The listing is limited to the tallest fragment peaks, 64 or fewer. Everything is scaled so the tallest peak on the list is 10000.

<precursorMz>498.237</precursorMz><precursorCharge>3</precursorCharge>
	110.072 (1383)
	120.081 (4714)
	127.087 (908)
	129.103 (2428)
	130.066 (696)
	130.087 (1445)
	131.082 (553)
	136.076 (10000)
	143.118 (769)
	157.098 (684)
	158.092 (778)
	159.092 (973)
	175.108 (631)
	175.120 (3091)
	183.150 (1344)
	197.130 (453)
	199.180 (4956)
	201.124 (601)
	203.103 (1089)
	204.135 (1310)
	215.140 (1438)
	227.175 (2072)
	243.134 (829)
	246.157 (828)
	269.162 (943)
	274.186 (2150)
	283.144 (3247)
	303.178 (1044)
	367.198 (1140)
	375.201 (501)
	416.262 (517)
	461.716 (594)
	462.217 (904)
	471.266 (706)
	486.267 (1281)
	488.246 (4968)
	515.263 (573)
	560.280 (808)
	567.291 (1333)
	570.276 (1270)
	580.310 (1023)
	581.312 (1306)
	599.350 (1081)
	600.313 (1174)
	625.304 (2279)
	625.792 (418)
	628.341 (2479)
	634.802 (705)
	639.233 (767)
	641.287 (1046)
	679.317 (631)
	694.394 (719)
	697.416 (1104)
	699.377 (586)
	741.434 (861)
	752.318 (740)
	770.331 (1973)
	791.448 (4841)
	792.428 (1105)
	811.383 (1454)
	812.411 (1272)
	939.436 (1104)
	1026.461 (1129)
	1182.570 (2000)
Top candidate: YFSGVQWHPSER (99%)
Molecular formula: C69H93N19O19
Intensity explained: 37%
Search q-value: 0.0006
Precursor neutral mass: 1491.689 Da
Residues the ladder does not order: Y1-F2, S3-V5, P9-E11
Ions assigned: 136.076 -> Y immonium, 488.246 -> y(4), 120.081 -> F immonium, 283.144 -> a(2), 175.120 -> y(1), 625.304 -> y(5), 1182.570 -> y(10), 811.383 -> y(6), 110.072 -> H immonium, 939.436 -> y(7), 159.092 -> W immonium, 158.092 -> y(1)-NH3, 461.716 -> y(7)-NH3++

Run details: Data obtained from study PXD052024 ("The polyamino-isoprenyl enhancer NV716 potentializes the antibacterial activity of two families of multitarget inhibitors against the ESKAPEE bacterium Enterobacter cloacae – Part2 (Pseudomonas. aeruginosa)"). The sample derives from Pseudomonas aeruginosa BWHPSA046. Recorded for this sample: strain: PAO1; material: total cell lysate; extract: streptavidin enrichment of desthiobiotin-clicked proteins. The enzyme used for digestion was trypsin. Measurements were performed with Q Exactive Plus as the instrument. Where isotope peaks gave a fragment's charge, it was converted to its singly charged m/z.